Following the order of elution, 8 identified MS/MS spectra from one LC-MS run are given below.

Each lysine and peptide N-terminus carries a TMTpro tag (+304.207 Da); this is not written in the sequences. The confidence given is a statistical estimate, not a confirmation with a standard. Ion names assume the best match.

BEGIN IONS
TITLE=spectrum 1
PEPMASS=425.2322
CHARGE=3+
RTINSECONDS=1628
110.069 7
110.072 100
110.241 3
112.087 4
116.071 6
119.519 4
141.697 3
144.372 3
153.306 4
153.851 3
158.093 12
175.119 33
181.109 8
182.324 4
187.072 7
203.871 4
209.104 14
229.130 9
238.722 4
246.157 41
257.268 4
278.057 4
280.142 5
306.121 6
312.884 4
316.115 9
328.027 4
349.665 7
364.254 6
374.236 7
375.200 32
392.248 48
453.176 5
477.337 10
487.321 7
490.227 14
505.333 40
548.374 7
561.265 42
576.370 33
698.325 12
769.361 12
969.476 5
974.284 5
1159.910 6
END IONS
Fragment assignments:
  175.119 y1
  246.157 y2
  375.200 y3
  490.227 y4
  561.265 y5
  698.325 y6
  349.665 y6++
  769.361 y7
  392.248 b1
  505.333 b2
  576.370 b3
  158.093 y1-NH3
  229.130 y2-NH3
  487.321 b2-H2O
  364.254 a1
  477.337 a2
  548.374 a3
  181.109 int(AH-CO)
  187.072 int(AD)
  209.104 int(AH)
  280.142 int(AHA)
  316.115 int(ADE)
  453.176 int(HADE)
  110.072 imm(H)
  112.087 imm(R-NH3)
Ranking:
  SLAHADEAR | almost certain
Modifications: only the fixed ones
Intensity explained: 85%
Backbone bonds with an ion: 8 of 8
Observed mass: 1272.675 Da

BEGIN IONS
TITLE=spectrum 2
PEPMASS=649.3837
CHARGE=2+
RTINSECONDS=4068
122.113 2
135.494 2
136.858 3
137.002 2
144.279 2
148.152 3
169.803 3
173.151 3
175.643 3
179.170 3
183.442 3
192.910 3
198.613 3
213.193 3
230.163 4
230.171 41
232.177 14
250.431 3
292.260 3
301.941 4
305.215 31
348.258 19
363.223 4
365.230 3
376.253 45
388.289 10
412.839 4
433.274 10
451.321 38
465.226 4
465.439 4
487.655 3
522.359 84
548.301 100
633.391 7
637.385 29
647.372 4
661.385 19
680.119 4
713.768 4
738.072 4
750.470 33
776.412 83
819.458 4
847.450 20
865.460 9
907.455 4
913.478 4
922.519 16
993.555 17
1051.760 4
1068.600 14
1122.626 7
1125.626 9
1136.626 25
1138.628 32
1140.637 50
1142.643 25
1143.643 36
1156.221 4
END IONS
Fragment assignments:
  451.321 y1
  522.359 y2
  637.385 y3
  750.470 y4
  922.519 y6
  376.253 b1
  433.274 b2
  548.301 b3
  661.385 b4
  776.412 b5
  847.450 b6
  348.258 a1
  633.391 a4
  819.458 a6
  305.215 whole tag
Ranking:
  AGDIDAK | almost certain
Modifications: only the fixed ones
Intensity explained: 58%
Backbone bonds with an ion: 6 of 6
Observed mass: 1296.753 Da

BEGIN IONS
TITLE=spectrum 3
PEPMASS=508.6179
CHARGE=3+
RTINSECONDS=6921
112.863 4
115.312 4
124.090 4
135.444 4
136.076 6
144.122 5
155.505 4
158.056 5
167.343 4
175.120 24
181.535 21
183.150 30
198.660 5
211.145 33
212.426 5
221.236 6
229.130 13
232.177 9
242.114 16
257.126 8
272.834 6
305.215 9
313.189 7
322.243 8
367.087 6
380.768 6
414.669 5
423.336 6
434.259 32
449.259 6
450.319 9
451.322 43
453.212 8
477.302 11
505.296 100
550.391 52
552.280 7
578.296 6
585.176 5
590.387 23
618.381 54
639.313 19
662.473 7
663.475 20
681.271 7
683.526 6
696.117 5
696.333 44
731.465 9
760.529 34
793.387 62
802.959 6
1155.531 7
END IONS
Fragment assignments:
  175.120 y1
  453.212 y3
  552.280 y4
  639.313 y5
  696.333 y6
  793.387 y7
  434.259 b1
  505.296 b2
  618.381 b3
  731.465 b4
  477.302 a2
  590.387 a3
  183.150 int(IP-CO)
  211.145 int(IP)
  242.114 int(PGS)
  136.076 imm(Y)
  305.215 whole tag
Ranking:
  EAIIPGSVYDR | almost certain
Modifications: only the fixed ones
Intensity explained: 58%
Backbone bonds with an ion: 9 of 10
Observed mass: 1522.832 Da

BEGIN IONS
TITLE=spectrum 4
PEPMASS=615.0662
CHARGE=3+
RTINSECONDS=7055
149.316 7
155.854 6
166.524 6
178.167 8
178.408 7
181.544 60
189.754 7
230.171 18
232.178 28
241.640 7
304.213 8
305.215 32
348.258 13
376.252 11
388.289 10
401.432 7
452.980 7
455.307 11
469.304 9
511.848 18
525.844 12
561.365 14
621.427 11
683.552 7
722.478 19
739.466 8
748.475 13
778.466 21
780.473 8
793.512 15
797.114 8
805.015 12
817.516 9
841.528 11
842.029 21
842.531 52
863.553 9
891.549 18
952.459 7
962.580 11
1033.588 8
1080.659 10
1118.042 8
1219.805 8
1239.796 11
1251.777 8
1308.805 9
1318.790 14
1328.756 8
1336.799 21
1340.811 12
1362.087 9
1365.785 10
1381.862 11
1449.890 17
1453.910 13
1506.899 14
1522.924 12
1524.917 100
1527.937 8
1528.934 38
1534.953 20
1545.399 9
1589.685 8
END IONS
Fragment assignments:
  621.427 y3
  722.478 y4
  793.512 y5
  376.252 b1
  469.304 b3++
  525.844 b4++
  561.365 b5++
  348.258 a1
  305.215 whole tag
Ranking:
  AKELATKLG | highly likely
Modifications: only the fixed ones
Intensity explained: 14%
Backbone bonds with an ion: 5 of 8
Observed mass: 1842.177 Da

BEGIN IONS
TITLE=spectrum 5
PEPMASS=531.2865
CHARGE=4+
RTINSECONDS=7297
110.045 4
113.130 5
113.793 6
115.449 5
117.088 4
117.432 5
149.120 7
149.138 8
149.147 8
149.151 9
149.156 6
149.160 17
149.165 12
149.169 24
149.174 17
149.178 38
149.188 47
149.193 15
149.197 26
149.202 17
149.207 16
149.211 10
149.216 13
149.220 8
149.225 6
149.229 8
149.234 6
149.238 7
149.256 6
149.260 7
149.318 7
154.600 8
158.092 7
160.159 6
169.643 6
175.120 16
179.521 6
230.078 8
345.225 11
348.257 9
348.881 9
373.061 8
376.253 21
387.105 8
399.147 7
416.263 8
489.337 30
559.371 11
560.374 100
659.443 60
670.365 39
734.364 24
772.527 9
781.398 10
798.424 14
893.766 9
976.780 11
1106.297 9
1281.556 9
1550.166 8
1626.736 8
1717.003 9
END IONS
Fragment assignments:
  175.120 y1
  345.225 y3
  416.263 y4
  734.364 y7
  376.253 b1
  489.337 b2
  560.374 b3
  659.443 b4
  772.527 b5
  158.092 y1-NH3
  670.365 y7-CH4SO
  798.424 y8-CH4SO
  348.257 a1
  230.078 int(GGD)
Ranking:
  AIAVLTSGGDAQGM[+15.9949]NAAVR | almost certain
Modifications: oxidation on M14
Intensity explained: 41%
Backbone bonds with an ion: 9 of 18
Observed mass: 2121.117 Da

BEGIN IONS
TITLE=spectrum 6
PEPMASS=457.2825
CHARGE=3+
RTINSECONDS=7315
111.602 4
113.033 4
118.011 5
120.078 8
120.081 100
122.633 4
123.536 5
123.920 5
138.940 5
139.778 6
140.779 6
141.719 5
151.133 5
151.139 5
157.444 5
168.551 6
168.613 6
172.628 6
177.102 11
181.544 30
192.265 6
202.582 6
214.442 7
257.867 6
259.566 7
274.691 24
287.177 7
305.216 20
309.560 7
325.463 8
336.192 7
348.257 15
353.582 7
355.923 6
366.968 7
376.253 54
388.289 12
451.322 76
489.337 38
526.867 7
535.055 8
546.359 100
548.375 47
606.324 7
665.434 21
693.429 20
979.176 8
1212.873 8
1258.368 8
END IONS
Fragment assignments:
  451.322 y1
  548.375 y2
  274.691 y2++
  376.253 b1
  489.337 b2
  546.359 b3
  693.429 b4
  348.257 a1
  665.434 a4
  120.081 imm(F)
  305.216 whole tag
Ranking:
  ALGFEPK | almost certain
Modifications: only the fixed ones
Intensity explained: 65%
Backbone bonds with an ion: 6 of 6
Observed mass: 1368.826 Da

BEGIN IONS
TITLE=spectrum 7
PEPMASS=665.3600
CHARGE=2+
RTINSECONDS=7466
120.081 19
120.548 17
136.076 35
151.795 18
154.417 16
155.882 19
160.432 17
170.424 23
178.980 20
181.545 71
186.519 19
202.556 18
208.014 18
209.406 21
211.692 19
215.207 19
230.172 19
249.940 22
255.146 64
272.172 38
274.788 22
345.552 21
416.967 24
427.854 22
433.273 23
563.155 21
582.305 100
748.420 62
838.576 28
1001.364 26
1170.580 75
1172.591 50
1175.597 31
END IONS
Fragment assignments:
  272.172 y2
  582.305 y4
  433.273 b1
  748.420 b4
  255.146 y2-NH3
  120.081 imm(F)
  136.076 imm(Y)
Ranking:
  QISDYFPR | highly likely
Modifications: only the fixed ones
Intensity explained: 33%
Backbone bonds with an ion: 3 of 7
Observed mass: 1328.705 Da

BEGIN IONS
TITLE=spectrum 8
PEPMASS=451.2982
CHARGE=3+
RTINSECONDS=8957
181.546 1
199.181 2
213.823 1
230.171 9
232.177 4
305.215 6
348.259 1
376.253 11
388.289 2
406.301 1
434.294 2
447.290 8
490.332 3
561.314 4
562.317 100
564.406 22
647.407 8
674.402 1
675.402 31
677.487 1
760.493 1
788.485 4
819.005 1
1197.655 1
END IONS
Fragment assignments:
  564.406 y2
  677.487 y3
  376.253 b1
  447.290 b2
  562.317 b3
  675.402 b4
  788.485 b5
  434.294 y1-NH3
  348.259 a1
  647.407 a4
  760.493 a5
  305.215 whole tag
Ranking:
  AADLLLK | highly likely
Modifications: only the fixed ones
Intensity explained: 87%
Backbone bonds with an ion: 5 of 6
Observed mass: 1350.873 Da

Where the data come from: Sampled organism(s): Mus musculus. The study asks whether chronic fluoxetine treatment in young adulthood changes the synaptic proteome of the cerebral cortex in the Ts65Dn Down syndrome mouse model compared with euploid littermates. Male trisomic and euploid mice received fluoxetine or water from 28 to 88 days of age (4 per group), and synaptic fractions were compared by multiplexed quantitative proteomics. Digestion: trypsin. Analysis was carried out on Orbitrap Fusion.